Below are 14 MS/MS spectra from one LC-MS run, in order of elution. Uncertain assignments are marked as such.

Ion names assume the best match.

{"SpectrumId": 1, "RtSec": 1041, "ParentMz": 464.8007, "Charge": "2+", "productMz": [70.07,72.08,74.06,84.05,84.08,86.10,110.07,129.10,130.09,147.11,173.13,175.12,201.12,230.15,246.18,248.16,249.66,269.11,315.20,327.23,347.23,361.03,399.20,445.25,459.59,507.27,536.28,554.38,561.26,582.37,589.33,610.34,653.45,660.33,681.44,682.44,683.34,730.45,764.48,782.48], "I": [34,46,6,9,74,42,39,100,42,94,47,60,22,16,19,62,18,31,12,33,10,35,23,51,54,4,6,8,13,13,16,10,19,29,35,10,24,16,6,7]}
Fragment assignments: 147.11 = y1, 248.16 = y2, 347.23 = y3, 582.37 = b5, 681.44 = b6, 129.10 = y1-18, 130.09 = y1-17, 230.15 = y2-18, 764.48 = b7-18, 554.38 = a5, 653.45 = a6, 70.07 = imm. P, 72.08 = imm. V, 74.06 = imm. T, 84.08 = imm. K-17, 86.10 = imm. L/I
Putative IDs: {"RKPSIVTK": "90%"}
Mods: none | Precursor error: +0.3 ppm | Measured neutral mass: 927.587 Da

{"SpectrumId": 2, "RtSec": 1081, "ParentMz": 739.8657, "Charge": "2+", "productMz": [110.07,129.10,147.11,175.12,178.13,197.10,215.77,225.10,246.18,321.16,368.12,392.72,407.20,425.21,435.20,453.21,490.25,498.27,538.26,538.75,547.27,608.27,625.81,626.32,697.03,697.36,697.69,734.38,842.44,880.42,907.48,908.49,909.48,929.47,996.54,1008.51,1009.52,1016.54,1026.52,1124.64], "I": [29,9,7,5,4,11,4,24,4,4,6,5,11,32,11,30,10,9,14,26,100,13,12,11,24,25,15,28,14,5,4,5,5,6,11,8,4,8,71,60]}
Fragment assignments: 147.11 = y1, 246.18 = y2, 842.44 = y8, 929.47 = y9, 1026.52 = y10, 625.81 = y12^2, 453.21 = b4, 129.10 = y1-18, 1008.51 = y10-18, 435.20 = b4-18, 608.27 = b12-18^2, 425.21 = a4, 110.07 = imm. H
Putative IDs: {"IDSHPSPSHSSTVK": "90%"}
Mods: none | Precursor error: +0.5 ppm | Measured neutral mass: 1477.717 Da

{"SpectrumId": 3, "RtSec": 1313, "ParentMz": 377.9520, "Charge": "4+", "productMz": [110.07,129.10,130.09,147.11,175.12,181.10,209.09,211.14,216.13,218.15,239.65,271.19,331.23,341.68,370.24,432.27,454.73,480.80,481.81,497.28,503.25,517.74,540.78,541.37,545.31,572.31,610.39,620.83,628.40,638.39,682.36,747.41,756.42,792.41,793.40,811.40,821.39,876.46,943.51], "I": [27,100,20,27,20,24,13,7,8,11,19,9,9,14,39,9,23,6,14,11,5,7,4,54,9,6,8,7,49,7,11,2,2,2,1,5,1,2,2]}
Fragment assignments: 147.11 = y1, 747.41 = y6, 876.46 = y7, 540.78 = y9^2, 129.10 = y1-18, 130.09 = y1-17
Putative IDs: {"KGDKGFESPRPYK": "90%"}
Mods: none | Precursor error: +0.4 ppm | Measured neutral mass: 1507.779 Da
Looks chimeric with: KSPLLAK/2 at m/z 378.75, with 216.13 = b2, 218.15 = y2, 331.23 = y3, 541.37 = y5, 610.39 = b6, 628.40 = y6

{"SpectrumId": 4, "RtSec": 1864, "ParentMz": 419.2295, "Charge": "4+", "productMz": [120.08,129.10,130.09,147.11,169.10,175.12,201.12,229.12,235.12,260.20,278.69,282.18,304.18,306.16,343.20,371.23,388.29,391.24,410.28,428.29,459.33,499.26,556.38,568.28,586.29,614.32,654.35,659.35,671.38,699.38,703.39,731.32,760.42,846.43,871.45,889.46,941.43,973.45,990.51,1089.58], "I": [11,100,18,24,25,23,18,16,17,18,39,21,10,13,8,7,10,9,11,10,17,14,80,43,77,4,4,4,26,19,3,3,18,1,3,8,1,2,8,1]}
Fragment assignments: 147.11 = y1, 260.20 = y2, 703.39 = y6, 760.42 = y7, 889.46 = y8, 990.51 = y9, 1089.58 = y10, 659.35 = y12^2, 229.12 = b2, 129.10 = y1-18, 130.09 = y1-17, 371.23 = y3-18, 343.20 = y6-18^2, 871.45 = y8-18, 201.12 = a2
Putative IDs: {"IDKVEVTEGDAKEIK": "99%"}
Mods: none | Precursor error: +0.3 ppm | Measured neutral mass: 1672.889 Da
Looks chimeric with: ERGGVSLPALKK/3 at m/z 418.92, with 388.29 = y3, 459.33 = y4, 499.26 = b5, 556.38 = y5, 586.29 = b6, 699.38 = b7

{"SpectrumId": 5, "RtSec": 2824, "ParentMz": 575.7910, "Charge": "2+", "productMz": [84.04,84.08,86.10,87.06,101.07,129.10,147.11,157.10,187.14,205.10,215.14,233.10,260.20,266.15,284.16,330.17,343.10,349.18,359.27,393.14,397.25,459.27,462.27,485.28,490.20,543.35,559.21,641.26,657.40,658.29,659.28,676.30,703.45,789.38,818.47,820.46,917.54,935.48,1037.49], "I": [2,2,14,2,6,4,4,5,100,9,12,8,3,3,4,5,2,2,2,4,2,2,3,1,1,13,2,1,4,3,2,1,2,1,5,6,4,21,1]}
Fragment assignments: 147.11 = y1, 1037.49 = y9, 676.30 = b6, 789.38 = b7, 129.10 = y1-18, 658.29 = b6-18, 659.28 = b6-17, 84.04 = imm. Q-17, 84.08 = imm. K-17, 86.10 = imm. L/I, 87.06 = imm. N, 101.07 = imm. Q
Putative IDs: {"LGDFQDLNTK": "90%"}
Mods: none | Precursor error: +0.7 ppm | Measured neutral mass: 1149.567 Da

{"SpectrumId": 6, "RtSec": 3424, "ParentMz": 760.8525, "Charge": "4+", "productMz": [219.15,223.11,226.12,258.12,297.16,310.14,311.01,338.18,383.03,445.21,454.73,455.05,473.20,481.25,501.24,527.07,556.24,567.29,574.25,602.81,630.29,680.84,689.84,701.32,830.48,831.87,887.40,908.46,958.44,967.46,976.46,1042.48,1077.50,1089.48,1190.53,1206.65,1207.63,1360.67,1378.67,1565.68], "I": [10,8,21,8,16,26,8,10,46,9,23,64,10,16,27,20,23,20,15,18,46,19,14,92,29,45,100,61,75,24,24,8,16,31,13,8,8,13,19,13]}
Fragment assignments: 338.18 = y2, 501.24 = y3, 630.29 = y4, 701.32 = y5, 887.40 = y6, 958.44 = y7, 1089.48 = y8, 1190.53 = y9, 1565.68 = y12, 831.87 = y13^2, 481.25 = b4, 908.46 = b9, 454.73 = b9^2, 567.29 = b11^2, 602.81 = b12^2, 1378.67 = b14, 689.84 = b14^2, 976.46 = b19^2, 1077.50 = b21^2, 1360.67 = b14-18, 680.84 = b14-18^2, 967.46 = b19-18^2, 226.12 = int(PQ), 258.12 = int(AW), 297.16 = int(APQ), 310.14 = int(PPD), 473.20 = int(PPDY), 574.25 = int(PPDYT)
Putative IDs: {"KQSHPTSAAPQASSPPDYTMAWAEYYR": "99%"}
Mods: none | Precursor error: -0.4 ppm | Measured neutral mass: 3039.381 Da

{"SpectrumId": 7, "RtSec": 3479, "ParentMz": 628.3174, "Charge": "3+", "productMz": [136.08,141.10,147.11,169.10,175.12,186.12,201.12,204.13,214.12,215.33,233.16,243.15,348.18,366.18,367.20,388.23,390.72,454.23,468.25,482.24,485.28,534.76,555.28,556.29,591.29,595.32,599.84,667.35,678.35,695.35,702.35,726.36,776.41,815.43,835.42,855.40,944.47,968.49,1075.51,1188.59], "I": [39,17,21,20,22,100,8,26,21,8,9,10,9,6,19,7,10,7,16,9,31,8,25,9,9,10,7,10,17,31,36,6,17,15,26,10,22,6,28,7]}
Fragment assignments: 147.11 = y1, 204.13 = y2, 367.20 = y3, 468.25 = y4, 555.28 = y5, 702.35 = y6, 815.43 = y7, 944.47 = y8, 1075.51 = y9, 1188.59 = y10, 835.42 = y14^2, 214.12 = b2, 695.35 = b6, 348.18 = b6^2, 534.76 = b9^2, 186.12 = a2, 667.35 = a6, 201.12 = int(VT), 366.18 = int(DHI), 482.24 = int(TKDH), 136.08 = imm. Y
Putative IDs: {"NVTKDHIMEIFSTYGK": "99%"}
Mods: none | Precursor error: +0.5 ppm | Measured neutral mass: 1881.930 Da

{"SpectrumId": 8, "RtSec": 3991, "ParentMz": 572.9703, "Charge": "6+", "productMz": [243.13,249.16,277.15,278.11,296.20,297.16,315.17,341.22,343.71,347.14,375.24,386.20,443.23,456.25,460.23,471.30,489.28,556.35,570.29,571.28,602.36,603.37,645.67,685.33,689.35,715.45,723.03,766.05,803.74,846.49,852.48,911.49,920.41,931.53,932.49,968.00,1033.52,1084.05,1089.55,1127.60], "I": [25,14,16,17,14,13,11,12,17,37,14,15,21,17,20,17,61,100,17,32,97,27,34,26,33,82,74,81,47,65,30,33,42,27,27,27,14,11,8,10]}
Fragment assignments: 375.24 = y3, 489.28 = y4, 602.36 = y5, 715.45 = y6, 846.49 = y7, 1127.60 = y10, 932.49 = y16^2, 968.00 = y17^2, 645.67 = y17^3, 1033.52 = y18^2, 689.35 = y18^3, 1084.05 = y19^2, 723.03 = y19^3, 766.05 = y20^3, 803.74 = y21^3, 911.49 = b9, 456.25 = b9^2, 243.13 = int(LE), 297.16 = int(KGE-18), 315.17 = int(KGE), 341.22 = int(NLL), 386.20 = int(KGEA)
Putative IDs: {"LIKGEAGQNLLETMAHDRLSQSGHMLLNLSR": "90%"}
Mods: none | Precursor error: +0.5 ppm | Measured neutral mass: 3431.778 Da

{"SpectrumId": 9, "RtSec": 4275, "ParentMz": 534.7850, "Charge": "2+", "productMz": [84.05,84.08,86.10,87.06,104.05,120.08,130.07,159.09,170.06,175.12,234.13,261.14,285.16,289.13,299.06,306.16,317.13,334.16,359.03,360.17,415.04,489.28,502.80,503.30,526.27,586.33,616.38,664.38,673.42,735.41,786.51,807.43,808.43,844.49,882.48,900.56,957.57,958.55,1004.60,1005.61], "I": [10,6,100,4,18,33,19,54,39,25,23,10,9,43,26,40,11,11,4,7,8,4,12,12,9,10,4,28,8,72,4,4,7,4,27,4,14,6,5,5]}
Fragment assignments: 175.12 = y1, 664.38 = y6, 735.41 = y7, 882.48 = y8, 334.16 = b2, 306.16 = a2, 526.27 = precursor-17^2, 86.10 = imm. L/I, 120.08 = imm. F, 159.09 = imm. W
Putative IDs: {"WFAGAFTLR": "99%"}
Mods: none | Precursor error: +0.2 ppm | Measured neutral mass: 1067.555 Da

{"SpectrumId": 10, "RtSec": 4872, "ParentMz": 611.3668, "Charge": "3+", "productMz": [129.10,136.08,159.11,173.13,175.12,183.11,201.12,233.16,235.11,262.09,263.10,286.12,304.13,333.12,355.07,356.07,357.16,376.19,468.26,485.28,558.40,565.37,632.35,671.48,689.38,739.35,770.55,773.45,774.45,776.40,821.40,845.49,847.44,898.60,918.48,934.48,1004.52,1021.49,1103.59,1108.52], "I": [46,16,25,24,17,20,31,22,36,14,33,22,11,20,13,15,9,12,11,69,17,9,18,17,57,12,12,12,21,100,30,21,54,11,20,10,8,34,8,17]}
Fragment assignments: 558.40 = y5, 671.48 = y6, 770.55 = y7, 898.60 = y8, 821.40 = b7, 934.48 = b8, 129.10 = y1-18
Putative IDs: {"MNHPDLLIQVLGILKK": "90%"}
Mods: none | Precursor error: +1.8 ppm | Measured neutral mass: 1831.079 Da

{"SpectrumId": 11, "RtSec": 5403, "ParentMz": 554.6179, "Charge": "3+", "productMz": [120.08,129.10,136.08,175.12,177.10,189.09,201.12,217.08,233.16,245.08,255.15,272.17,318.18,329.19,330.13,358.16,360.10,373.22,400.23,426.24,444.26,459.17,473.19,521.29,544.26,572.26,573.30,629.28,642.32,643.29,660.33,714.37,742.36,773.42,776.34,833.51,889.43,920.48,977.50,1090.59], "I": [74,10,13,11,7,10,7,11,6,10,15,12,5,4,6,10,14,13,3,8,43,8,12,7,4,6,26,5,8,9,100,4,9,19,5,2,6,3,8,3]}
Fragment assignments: 175.12 = y1, 272.17 = y2, 373.22 = y3, 444.26 = y4, 573.30 = y5, 660.33 = y6, 773.42 = y7, 920.48 = y8, 977.50 = y9, 1090.59 = y10, 330.13 = b3, 459.17 = b4, 572.26 = b5, 742.36 = b7, 889.43 = b8, 255.15 = y2-17, 426.24 = y4-18, 642.32 = y6-18, 544.26 = a5, 714.37 = a7, 189.09 = int(SE-28), 201.12 = int(IS), 217.08 = int(SE), 245.08 = int(DE), 318.18 = int(LGF), 358.16 = int(DEI), 360.10 = int(DDE), 473.19 = int(DDEI), 120.08 = imm. F
Putative IDs: {"VDDEILGFISEATPR": "99%"}
Mods: none | Precursor error: +0.6 ppm | Measured neutral mass: 1660.832 Da

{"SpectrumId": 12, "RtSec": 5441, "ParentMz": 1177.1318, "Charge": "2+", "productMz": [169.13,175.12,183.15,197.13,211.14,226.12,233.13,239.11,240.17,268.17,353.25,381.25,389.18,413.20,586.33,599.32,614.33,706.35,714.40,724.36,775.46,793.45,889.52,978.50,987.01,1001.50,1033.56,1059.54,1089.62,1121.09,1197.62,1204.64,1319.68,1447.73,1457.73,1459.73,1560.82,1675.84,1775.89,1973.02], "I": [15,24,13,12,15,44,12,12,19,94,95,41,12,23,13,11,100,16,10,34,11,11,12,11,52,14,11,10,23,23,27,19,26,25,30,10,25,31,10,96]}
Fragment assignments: 175.12 = y1, 775.46 = y7, 889.52 = y8, 1089.62 = y10, 1204.64 = y11, 1319.68 = y12, 1447.73 = y13, 1560.82 = y14, 1675.84 = y15, 1973.02 = y18, 987.01 = y18^2, 211.14 = b2, 268.17 = b3, 381.25 = b4, 793.45 = b8, 978.50 = y18-17^2, 183.15 = a2, 240.17 = a3, 353.25 = a4, 413.20 = int(PTVD)
Putative IDs: {"LPGIPTVDLQDDSLNTTATLIR": "99%"}
Mods: none | Precursor error: -2.0 ppm | Measured neutral mass: 2352.249 Da

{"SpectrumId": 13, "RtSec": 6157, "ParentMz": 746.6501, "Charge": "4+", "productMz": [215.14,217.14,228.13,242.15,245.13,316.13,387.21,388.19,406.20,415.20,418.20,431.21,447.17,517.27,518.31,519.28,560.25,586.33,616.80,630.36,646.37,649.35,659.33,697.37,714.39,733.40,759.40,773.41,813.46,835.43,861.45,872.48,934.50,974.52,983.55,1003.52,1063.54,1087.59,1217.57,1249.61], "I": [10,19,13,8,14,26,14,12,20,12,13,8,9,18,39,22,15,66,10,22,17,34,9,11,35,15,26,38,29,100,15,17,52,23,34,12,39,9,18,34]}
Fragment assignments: 418.20 = y3, 517.27 = y4, 630.36 = y5, 759.40 = y6, 872.48 = y7, 1003.52 = y8, 714.39 = y12-17^2, 697.37 = b13-18^2
Putative IDs: {"ALINSQELGDEKIQIVTQMLELVENR": "60%"}
Measured neutral mass: 2982.571 Da

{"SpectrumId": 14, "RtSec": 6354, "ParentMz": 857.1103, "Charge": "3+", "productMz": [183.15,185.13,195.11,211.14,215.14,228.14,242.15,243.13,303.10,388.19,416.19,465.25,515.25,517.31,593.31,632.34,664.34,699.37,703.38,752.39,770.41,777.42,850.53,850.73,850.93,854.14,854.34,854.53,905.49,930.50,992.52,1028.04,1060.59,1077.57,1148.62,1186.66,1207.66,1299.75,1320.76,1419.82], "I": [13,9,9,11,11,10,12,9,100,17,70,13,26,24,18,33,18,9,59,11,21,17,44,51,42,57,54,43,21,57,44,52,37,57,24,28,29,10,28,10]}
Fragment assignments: 1060.59 = y10, 1207.66 = y11, 1320.76 = y12, 1419.82 = y13, 992.52 = y18^2, 1028.04 = y19^2, 1077.57 = y20^2, 303.10 = b2, 416.19 = b3, 515.25 = b4, 388.19 = a3, 228.14 = int(VAG)
Putative IDs: {"[+42.0106]-MELVAGSYEQVLFGFTVQRGPAK": "90%"}
Mods: acetylation on the N-terminus | Precursor error: +1.7 ppm | Measured neutral mass: 2568.309 Da

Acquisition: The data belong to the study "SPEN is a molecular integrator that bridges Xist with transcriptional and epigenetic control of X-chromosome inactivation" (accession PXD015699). In terms of species, the sample is from Mus musculus. Sample details: material: nuclear extract; extract: GFP-trap immunoprecipitate. The sample was digested using trypsin. Spectra were recorded on Q Exactive HF-X using HCD fragmentation.